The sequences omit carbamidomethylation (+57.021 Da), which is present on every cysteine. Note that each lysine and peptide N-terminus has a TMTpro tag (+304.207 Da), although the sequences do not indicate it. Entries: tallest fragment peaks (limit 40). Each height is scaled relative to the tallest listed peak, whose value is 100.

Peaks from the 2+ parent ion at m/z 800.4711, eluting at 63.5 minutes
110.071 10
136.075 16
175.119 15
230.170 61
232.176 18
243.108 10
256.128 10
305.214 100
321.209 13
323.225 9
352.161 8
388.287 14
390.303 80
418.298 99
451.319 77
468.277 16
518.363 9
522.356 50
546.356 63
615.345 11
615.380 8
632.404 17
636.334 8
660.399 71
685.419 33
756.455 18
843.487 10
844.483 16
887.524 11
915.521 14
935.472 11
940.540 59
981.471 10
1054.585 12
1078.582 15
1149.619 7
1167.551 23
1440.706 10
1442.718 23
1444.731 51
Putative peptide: IQNPSAYAK, 99%
Calculated mass: 1598.9277 Da; Matched intensity: 71%; Cleavages seen: 8 of 8; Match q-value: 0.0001; Organism: Mus musculus; Observed mass: 1598.928 Da; Residues the ladder does not order: none
Assigned peaks: 136.075 imm(Y), 243.108 int(QN), 256.128 int(PSA), 305.214 whole tag, 390.303 a_1, 418.298 b_1, 451.319 y_1, 518.363 a_2, 522.356 y_2, 546.356 b_2, 632.404 a_3, 660.399 b_3, 685.419 y_3, 756.455 y_4, 843.487 y_5, 844.483 b_5, 887.524 a_6, 915.521 b_6, 940.540 y_6, 1054.585 y_7, 1078.582 b_7, 1149.619 b_8

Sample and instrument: organism=Mus musculus. Conditions of this sample: material: chondrocytes; extract: total protein (unenriched); fraction: 12. The protein sample was treated with trypsin for digestion. Recorded on Orbitrap Fusion Lumos.